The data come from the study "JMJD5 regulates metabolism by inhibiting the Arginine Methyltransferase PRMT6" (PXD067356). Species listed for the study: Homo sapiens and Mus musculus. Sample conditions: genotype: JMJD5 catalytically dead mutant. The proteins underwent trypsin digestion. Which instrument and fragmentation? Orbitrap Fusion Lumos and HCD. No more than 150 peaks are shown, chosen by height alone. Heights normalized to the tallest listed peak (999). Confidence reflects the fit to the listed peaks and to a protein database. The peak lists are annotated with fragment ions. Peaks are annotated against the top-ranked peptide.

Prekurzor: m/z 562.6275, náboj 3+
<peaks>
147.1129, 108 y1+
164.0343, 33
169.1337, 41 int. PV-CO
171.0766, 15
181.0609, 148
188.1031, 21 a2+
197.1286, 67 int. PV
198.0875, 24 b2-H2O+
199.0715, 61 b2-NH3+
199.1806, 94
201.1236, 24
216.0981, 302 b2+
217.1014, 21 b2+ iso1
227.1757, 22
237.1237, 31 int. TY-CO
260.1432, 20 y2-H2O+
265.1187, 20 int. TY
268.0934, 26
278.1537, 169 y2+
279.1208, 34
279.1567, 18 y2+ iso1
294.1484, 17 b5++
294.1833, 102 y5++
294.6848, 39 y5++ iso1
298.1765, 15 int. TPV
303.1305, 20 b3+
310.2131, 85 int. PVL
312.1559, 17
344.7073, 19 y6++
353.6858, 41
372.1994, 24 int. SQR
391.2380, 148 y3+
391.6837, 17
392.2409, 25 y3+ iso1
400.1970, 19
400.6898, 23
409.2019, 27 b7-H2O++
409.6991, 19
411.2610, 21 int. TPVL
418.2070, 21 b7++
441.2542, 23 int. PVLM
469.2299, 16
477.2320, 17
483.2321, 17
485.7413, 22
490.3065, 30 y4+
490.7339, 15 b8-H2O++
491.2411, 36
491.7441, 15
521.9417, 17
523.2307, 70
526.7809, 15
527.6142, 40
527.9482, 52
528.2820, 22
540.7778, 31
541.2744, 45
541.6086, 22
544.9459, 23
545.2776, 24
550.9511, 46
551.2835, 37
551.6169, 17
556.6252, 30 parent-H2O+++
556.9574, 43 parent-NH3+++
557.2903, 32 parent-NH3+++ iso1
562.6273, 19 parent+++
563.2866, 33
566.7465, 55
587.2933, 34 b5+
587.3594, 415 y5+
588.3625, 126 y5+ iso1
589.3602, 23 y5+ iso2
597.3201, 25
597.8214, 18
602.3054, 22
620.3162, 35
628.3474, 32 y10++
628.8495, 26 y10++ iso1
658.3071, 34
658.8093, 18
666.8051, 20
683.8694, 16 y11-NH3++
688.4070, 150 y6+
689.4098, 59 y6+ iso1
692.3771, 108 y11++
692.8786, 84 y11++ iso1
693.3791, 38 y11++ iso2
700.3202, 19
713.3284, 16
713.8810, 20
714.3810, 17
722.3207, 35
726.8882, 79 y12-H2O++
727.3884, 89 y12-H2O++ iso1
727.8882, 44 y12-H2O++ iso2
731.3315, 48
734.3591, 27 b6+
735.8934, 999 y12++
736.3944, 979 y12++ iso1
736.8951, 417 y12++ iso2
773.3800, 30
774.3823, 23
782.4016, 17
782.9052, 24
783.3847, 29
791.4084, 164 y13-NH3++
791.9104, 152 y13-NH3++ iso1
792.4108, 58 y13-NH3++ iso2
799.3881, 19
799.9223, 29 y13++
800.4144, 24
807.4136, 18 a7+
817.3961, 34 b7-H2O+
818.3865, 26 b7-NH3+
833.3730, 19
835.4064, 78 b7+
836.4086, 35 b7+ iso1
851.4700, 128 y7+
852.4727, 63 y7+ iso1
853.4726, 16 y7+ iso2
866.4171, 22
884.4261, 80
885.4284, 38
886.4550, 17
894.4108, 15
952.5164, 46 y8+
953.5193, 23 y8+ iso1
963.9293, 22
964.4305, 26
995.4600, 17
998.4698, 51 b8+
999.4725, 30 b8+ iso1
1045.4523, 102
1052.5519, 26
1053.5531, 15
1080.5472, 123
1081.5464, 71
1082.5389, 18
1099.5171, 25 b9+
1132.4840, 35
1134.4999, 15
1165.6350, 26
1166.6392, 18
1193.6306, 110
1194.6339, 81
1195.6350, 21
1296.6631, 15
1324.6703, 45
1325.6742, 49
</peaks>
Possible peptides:
  SQSQRFTYTPVLMK: firm, 99%
PTMs: none
Formula: C75H120N20O22S
Precursor mass error: -0.0 ppm
Share of listed intensity explained: 70%
Bonds covered: 13 of 13